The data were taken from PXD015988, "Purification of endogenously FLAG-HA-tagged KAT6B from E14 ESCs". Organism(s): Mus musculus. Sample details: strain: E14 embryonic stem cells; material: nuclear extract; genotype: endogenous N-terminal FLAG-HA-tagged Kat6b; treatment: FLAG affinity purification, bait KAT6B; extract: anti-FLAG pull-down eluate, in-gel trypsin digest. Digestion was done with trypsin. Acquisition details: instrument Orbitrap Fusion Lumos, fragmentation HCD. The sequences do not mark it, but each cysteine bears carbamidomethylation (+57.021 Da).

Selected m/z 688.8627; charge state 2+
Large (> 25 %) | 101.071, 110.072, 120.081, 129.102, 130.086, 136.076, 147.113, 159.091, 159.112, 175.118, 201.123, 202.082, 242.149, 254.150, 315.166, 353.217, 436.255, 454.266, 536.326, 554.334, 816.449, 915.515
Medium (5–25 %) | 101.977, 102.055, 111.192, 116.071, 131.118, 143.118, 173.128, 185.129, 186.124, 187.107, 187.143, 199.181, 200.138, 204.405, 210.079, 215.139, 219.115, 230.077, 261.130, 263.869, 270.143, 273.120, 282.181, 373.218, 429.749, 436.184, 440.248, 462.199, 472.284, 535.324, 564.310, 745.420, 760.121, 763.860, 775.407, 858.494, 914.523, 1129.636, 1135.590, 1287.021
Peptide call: SNLM[Oxidation]VATGDLAIR
Conf.: almost certain
Chemical formula: C57H101N17O20S | Theoretical neutral mass: 1375.7130 Da | Precursor error: -1.5 ppm | Cleavages seen: 6 of 12 | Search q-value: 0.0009 | Observed mass: 1375.711 Da | Order not fixed by the main ion series: S1-N2, T7-I12
Peak identities:
  175.118 y1
  202.082 b2
  315.166 b3
  373.218 y7++
  462.199 b4
  745.420 y7
  816.449 y8
  915.515 y9